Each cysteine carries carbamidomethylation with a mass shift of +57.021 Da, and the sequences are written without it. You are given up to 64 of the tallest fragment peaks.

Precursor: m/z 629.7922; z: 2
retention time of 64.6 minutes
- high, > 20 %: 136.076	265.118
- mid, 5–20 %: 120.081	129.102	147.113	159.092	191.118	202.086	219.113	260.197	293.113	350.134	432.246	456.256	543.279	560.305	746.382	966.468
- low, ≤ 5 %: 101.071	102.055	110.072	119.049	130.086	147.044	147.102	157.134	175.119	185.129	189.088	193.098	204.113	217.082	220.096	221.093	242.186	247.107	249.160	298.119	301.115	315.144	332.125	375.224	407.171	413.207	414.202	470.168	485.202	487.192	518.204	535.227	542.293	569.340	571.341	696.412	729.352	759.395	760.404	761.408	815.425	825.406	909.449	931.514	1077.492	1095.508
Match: YEGYWQGDLK
Estimated probability: 0.99
Modifications: none
Theoretical neutral mass: 1257.5666 Da
Precursor error: +2.6 ppm
Protein match: Radial spoke protein 10 (CHLRE_16g690450v5, A0A2K3CU78)
Position in protein: 239-248
Protein's organism: Chlamydomonas reinhardtii
Peak annotations: Imm-Y 136.076; a2 265.118; y8 966.468; b2 293.113; y2 260.197; y6 746.382; Imm-W 159.092; y4 432.246; b3 350.134; y1-H2O 129.102; y1 147.113; y5-NH3 543.279; y5 560.305; internal WQ 315.144; y1-NH3 130.086; internal WQGD 487.192; Imm-E 102.055; internal QGD 301.115; y9 1095.508; y7 909.449; internal GY-CO 193.098; y3 375.224; Imm-Q 101.071; y5-H2O 542.293; y9-H2O 1077.492; y2-H2O 242.186; internal GY 221.093; b3-H2O 332.125; internal GYW 407.171; internal GYWQ 535.227; y6-NH3 729.352

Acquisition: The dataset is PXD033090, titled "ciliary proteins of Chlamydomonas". This sample is of Chlamydomonas reinhardtii origin. Sample conditions: strain: 21gr (CC-1690, mt+); genotype: wild type; material: cilia. Cleaved with trypsin. The fragmentation method was HCD, and the measurements were made on Q Exactive HF.